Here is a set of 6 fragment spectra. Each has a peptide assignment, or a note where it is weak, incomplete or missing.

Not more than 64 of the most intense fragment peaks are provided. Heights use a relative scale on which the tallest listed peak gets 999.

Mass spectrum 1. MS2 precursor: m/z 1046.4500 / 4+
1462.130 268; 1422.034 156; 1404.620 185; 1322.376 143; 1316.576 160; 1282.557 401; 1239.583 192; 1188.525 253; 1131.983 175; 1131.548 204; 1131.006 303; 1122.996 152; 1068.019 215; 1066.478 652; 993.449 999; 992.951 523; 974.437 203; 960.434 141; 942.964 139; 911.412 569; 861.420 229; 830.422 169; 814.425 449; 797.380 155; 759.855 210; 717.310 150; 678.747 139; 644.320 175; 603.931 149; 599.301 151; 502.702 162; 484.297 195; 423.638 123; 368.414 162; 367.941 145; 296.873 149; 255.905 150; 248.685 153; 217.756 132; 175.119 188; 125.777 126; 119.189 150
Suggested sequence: KNQLC[Carbamidomethyl]GLC[Carbamidomethyl]GNNDDESTN[Deamidated]EFYTSDNTETKDIEEFHR as its M+1 isotope
P(correct): 0.70
Not ruled out: KNQLC[Carbamidomethyl]GLC[Carbamidomethyl]GNNDDESTNEFYTSDNTETKDIEEFHR as its M+2 isotope [0.15]
Fragment matches for the first candidate:
1462.130 268 (y24^2+); 1422.034 156 (unassigned); 1404.620 185 (unassigned); 1322.376 143 (unassigned); 1316.576 160 (unassigned); 1282.557 401 (y21^2+); 1239.583 192 (unassigned); 1188.525 253 (y19^2+); 1131.983 175 (unassigned); 1131.548 204 (unassigned); 1131.006 303 (y18^2+); 1122.996 152 (unassigned); 1068.019 215 (unassigned); 1066.478 652 (y17^2+); 993.449 999 (y16^2+ isotope); 992.951 523 (y16^2+); 974.437 203 (b8); 960.434 141 (unassigned); 942.964 139 (unassigned); 911.412 569 (y15^2+); 861.420 229 (unassigned); 830.422 169 (y6); 814.425 449 (b7); 797.380 155 (unassigned); 759.855 210 (y12^2+); 717.310 150 (unassigned); 678.747 139 (unassigned); 644.320 175 (b5); 603.931 149 (unassigned); 599.301 151 (unassigned); 502.702 162 (unassigned); 484.297 195 (b4); 423.638 123 (unassigned); 368.414 162 (unassigned); 367.941 145 (unassigned); 296.873 149 (unassigned); 255.905 150 (unassigned); 248.685 153 (unassigned); 217.756 132 (unassigned); 175.119 188 (y1); 125.777 126 (unassigned); 119.189 150 (unassigned)

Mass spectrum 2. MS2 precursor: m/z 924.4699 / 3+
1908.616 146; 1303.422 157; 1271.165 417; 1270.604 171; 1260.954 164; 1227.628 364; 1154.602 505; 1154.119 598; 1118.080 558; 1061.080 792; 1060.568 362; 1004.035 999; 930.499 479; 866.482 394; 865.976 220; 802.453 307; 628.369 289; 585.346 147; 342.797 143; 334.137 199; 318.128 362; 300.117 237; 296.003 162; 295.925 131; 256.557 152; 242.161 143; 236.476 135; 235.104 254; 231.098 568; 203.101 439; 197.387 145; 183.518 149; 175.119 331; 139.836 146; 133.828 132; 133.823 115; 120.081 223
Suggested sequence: TESFADLFEQSLQ[Deamidated]TLEFRPGSIVR
P(correct): 0.30
Fragment matches:
1908.616 146 (unassigned); 1303.422 157 (unassigned); 1271.165 417 (y22^2+); 1270.604 171 (unassigned); 1260.954 164 (unassigned); 1227.628 364 (y21^2+); 1154.602 505 (unassigned); 1154.119 598 (y20^2+); 1118.080 558 (unassigned); 1061.080 792 (y18^2+); 1060.568 362 (unassigned); 1004.035 999 (unassigned); 930.499 479 (unassigned); 866.482 394 (y15^2+); 865.976 220 (unassigned); 802.453 307 (y14^2+); 628.369 289 (y6); 585.346 147 (unassigned); 342.797 143 (unassigned); 334.137 199 (unassigned); 318.128 362 (b3); 300.117 237 (b3-18); 296.003 162 (unassigned); 295.925 131 (unassigned); 256.557 152 (unassigned); 242.161 143 (unassigned); 236.476 135 (unassigned); 235.104 254 (unassigned); 231.098 568 (b2); 203.101 439 (a2); 197.387 145 (unassigned); 183.518 149 (unassigned); 175.119 331 (y1); 139.836 146 (unassigned); 133.828 132 (unassigned); 133.823 115 (unassigned); 120.081 223 (F immonium)

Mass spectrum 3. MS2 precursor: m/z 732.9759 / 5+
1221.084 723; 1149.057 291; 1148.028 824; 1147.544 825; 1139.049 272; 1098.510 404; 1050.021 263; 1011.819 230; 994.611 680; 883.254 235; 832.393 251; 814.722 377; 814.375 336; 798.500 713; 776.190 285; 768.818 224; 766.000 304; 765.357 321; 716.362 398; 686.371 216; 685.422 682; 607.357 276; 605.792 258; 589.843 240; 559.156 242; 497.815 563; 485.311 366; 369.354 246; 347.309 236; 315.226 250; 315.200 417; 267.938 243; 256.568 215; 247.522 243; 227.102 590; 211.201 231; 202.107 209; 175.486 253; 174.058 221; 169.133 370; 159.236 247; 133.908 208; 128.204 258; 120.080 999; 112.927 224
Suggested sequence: VQTGHTLC[Carbamidomethyl]DVKHPC[Carbamidomethyl]TLEAM[Oxidation]VFPEPVISIAVAPK
P(correct): 0.45
Not ruled out: VQTGHTLC[Carbamidomethyl]DVKHP[Oxidation]C[Carbamidomethyl]TLEAMVFPEPVISIAVAPK [0.10]
Fragment matches for the first candidate:
1221.084 723 (b21^2+); 1149.057 291 (unassigned); 1148.028 824 (unassigned); 1147.544 825 (b20^2+); 1139.049 272 (b20-17^2+); 1098.510 404 (unassigned); 1050.021 263 (unassigned); 1011.819 230 (unassigned); 994.611 680 (y10); 883.254 235 (unassigned); 832.393 251 (unassigned); 814.722 377 (unassigned); 814.375 336 (b21^3+); 798.500 713 (y8); 776.190 285 (unassigned); 768.818 224 (unassigned); 766.000 304 (unassigned); 765.357 321 (b20^3+); 716.362 398 (unassigned); 686.371 216 (unassigned); 685.422 682 (y7); 607.357 276 (unassigned); 605.792 258 (unassigned); 589.843 240 (unassigned); 559.156 242 (unassigned); 497.815 563 (y10^2+); 485.311 366 (y5); 369.354 246 (unassigned); 347.309 236 (unassigned); 315.226 250 (unassigned); 315.200 417 (y3); 267.938 243 (unassigned); 256.568 215 (unassigned); 247.522 243 (unassigned); 227.102 590 (internal PE); 211.201 231 (unassigned); 202.107 209 (unassigned); 175.486 253 (unassigned); 174.058 221 (unassigned); 169.133 370 (unassigned); 159.236 247 (unassigned); 133.908 208 (unassigned); 128.204 258 (unassigned); 120.080 999 (F immonium); 112.927 224 (unassigned)

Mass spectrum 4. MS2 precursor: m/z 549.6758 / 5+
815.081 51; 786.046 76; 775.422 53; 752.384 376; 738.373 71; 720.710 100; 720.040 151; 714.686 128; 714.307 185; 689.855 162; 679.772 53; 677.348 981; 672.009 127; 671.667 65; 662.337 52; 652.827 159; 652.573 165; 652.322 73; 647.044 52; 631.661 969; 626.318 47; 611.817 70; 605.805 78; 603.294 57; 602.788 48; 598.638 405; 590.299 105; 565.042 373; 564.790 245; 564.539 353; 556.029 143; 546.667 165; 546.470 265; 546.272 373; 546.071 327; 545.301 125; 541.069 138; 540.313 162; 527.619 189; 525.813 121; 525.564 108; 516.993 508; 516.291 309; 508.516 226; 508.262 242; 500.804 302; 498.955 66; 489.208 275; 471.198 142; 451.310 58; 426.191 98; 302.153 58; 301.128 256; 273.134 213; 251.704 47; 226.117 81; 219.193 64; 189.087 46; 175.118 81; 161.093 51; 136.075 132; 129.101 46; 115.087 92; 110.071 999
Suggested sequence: HYSTPQHVC[Carbamidomethyl]VRPATTNRFEVTSR as its M+1 isotope
P(correct): 0.99
Formula: C117H183N39O36S
Fragment matches:
815.081 51 (y21^3+); 786.046 76 (unassigned); 775.422 53 (unassigned); 752.384 376 (y19^3+); 738.373 71 (y6); 720.710 100 (unassigned); 720.040 151 (y18^3+); 714.686 128 (unassigned); 714.307 185 (unassigned); 689.855 162 (y12^2+); 679.772 53 (unassigned); 677.348 981 (y17^3+); 672.009 127 (unassigned); 671.667 65 (unassigned); 662.337 52 (unassigned); 652.827 159 (unassigned); 652.573 165 (unassigned); 652.322 73 (unassigned); 647.044 52 (unassigned); 631.661 969 (y16^3+); 626.318 47 (unassigned); 611.817 70 (unassigned); 605.805 78 (y10^2+); 603.294 57 (unassigned); 602.788 48 (unassigned); 598.638 405 (y15^3+); 590.299 105 (unassigned); 565.042 373 (unassigned); 564.790 245 (unassigned); 564.539 353 (unassigned); 556.029 143 (unassigned); 546.667 165 (precursor-17^5+ 3rd isotope); 546.470 265 (precursor-17^5+ 2nd isotope); 546.272 373 (precursor-17^5+ isotope); 546.071 327 (precursor-17^5+); 545.301 125 (y14^3+); 541.069 138 (unassigned); 540.313 162 (unassigned); 527.619 189 (unassigned); 525.813 121 (unassigned); 525.564 108 (unassigned); 516.993 508 (unassigned); 516.291 309 (unassigned); 508.516 226 (unassigned); 508.262 242 (unassigned); 500.804 302 (unassigned); 498.955 66 (unassigned); 489.208 275 (b4); 471.198 142 (b4-18); 451.310 58 (unassigned); 426.191 98 (b7^2+); 302.153 58 (unassigned); 301.128 256 (b2); 273.134 213 (a2); 251.704 47 (unassigned); 226.117 81 (internal PQ); 219.193 64 (unassigned); 189.087 46 (internal ST); 175.118 81 (y1); 161.093 51 (internal ST-28); 136.075 132 (Y immonium); 129.101 46 (unassigned); 115.087 92 (unassigned); 110.071 999 (H immonium)

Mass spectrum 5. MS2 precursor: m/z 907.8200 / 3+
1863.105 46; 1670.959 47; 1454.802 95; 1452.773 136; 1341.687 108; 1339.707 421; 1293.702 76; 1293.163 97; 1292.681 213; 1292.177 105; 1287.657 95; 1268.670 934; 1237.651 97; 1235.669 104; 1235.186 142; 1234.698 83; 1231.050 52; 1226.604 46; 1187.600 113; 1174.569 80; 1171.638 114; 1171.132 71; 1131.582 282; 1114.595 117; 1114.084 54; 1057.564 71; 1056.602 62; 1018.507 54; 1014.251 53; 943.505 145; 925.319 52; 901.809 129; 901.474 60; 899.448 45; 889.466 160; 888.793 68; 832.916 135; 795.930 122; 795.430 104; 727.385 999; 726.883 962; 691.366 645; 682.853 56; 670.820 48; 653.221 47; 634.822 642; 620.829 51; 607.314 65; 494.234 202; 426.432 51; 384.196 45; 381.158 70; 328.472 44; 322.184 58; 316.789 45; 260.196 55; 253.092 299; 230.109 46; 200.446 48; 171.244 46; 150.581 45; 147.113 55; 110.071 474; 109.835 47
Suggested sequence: HDQILFTYLHLAPDLPQTEDLIK as its M+1 isotope
P(correct): 0.99
Formula: C126H194N30O37
Fragment matches:
1863.105 46 (unassigned); 1670.959 47 (unassigned); 1454.802 95 (unassigned); 1452.773 136 (b12); 1341.687 108 (unassigned); 1339.707 421 (y12); 1293.702 76 (unassigned); 1293.163 97 (unassigned); 1292.681 213 (y22^2+ isotope); 1292.177 105 (y22^2+); 1287.657 95 (b22^2+); 1268.670 934 (y11); 1237.651 97 (unassigned); 1235.669 104 (unassigned); 1235.186 142 (unassigned); 1234.698 83 (y21^2+); 1231.050 52 (unassigned); 1226.604 46 (unassigned); 1187.600 113 (unassigned); 1174.569 80 (b20^2+); 1171.638 114 (y10); 1171.132 71 (unassigned); 1131.582 282 (b9); 1114.595 117 (y19^2+ isotope); 1114.084 54 (y19^2+); 1057.564 71 (y18^2+); 1056.602 62 (y9); 1018.507 54 (b8); 1014.251 53 (unassigned); 943.505 145 (y8); 925.319 52 (unassigned); 901.809 129 (precursor-17^3+); 901.474 60 (precursor-18^3+); 899.448 45 (unassigned); 889.466 160 (b15^2+); 888.793 68 (unassigned); 832.916 135 (b14^2+); 795.930 122 (y14^2+ isotope); 795.430 104 (y14^2+); 727.385 999 (b12^2+ isotope); 726.883 962 (b12^2+); 691.366 645 (b11^2+); 682.853 56 (b11-17^2+); 670.820 48 (unassigned); 653.221 47 (unassigned); 634.822 642 (b10^2+); 620.829 51 (unassigned); 607.314 65 (b5); 494.234 202 (b4); 426.432 51 (unassigned); 384.196 45 (unassigned); 381.158 70 (b3); 328.472 44 (unassigned); 322.184 58 (internal HLA); 316.789 45 (unassigned); 260.196 55 (y2); 253.092 299 (b2); 230.109 46 (unassigned); 200.446 48 (unassigned); 171.244 46 (unassigned); 150.581 45 (unassigned); 147.113 55 (y1); 110.071 474 (H immonium); 109.835 47 (unassigned)

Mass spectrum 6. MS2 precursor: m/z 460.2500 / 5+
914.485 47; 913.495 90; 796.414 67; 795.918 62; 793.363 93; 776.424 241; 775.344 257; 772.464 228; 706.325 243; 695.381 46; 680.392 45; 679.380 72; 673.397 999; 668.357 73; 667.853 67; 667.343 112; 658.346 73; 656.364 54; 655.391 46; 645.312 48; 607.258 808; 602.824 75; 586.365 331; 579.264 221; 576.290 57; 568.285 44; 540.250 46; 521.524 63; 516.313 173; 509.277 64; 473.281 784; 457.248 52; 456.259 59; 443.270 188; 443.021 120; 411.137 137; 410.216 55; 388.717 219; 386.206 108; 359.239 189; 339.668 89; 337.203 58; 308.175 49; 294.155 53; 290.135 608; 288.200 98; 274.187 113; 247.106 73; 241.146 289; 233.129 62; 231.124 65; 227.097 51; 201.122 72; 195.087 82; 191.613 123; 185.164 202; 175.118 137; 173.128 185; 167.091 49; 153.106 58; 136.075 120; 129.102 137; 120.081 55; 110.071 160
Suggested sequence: VIGHVAQGSLEYKHPYLEVR as its M+2 isotope
P(correct): 0.80
Not ruled out: VIGHVAQ[Deamidated]GSLEYKHPYLEVR as its M+1 isotope [0.10]
Fragment matches for the first candidate:
914.485 47 (unassigned); 913.495 90 (y7); 796.414 67 (y13^2+ isotope); 795.918 62 (y13^2+); 793.363 93 (unassigned); 776.424 241 (y6); 775.344 257 (unassigned); 772.464 228 (unassigned); 706.325 243 (unassigned); 695.381 46 (unassigned); 680.392 45 (unassigned); 679.380 72 (y5); 673.397 999 (unassigned); 668.357 73 (unassigned); 667.853 67 (unassigned); 667.343 112 (y10^2+); 658.346 73 (y10-18^2+); 656.364 54 (unassigned); 655.391 46 (unassigned); 645.312 48 (unassigned); 607.258 808 (unassigned); 602.824 75 (y9^2+); 586.365 331 (unassigned); 579.264 221 (unassigned); 576.290 57 (unassigned); 568.285 44 (unassigned); 540.250 46 (unassigned); 521.524 63 (unassigned); 516.313 173 (y4); 509.277 64 (unassigned); 473.281 784 (unassigned); 457.248 52 (y7^2+); 456.259 59 (unassigned); 443.270 188 (unassigned); 443.021 120 (unassigned); 411.137 137 (unassigned); 410.216 55 (unassigned); 388.717 219 (y6^2+); 386.206 108 (y3-17); 359.239 189 (unassigned); 339.668 89 (unassigned); 337.203 58 (unassigned); 308.175 49 (unassigned); 294.155 53 (internal GHV); 290.135 608 (unassigned); 288.200 98 (unassigned); 274.187 113 (y2); 247.106 73 (unassigned); 241.146 289 (unassigned); 233.129 62 (unassigned); 231.124 65 (unassigned); 227.097 51 (unassigned); 201.122 72 (unassigned); 195.087 82 (unassigned); 191.613 123 (unassigned); 185.164 202 (a2); 175.118 137 (y1); 173.128 185 (unassigned); 167.091 49 (unassigned); 153.106 58 (unassigned); 136.075 120 (Y immonium); 129.102 137 (unassigned); 120.081 55 (unassigned); 110.071 160 (H immonium)

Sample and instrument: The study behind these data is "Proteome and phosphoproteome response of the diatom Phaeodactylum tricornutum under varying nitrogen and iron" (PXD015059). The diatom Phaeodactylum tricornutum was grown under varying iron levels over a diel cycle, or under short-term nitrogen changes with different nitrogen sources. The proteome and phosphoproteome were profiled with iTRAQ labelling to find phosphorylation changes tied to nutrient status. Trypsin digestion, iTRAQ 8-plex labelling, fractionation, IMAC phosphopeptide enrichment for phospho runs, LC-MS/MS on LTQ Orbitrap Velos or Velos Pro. The sample: organism: Phaeodactylum tricornutum; material: cells. Enzyme used for proteolysis: trypsin. Which instrument? LTQ Orbitrap Velos.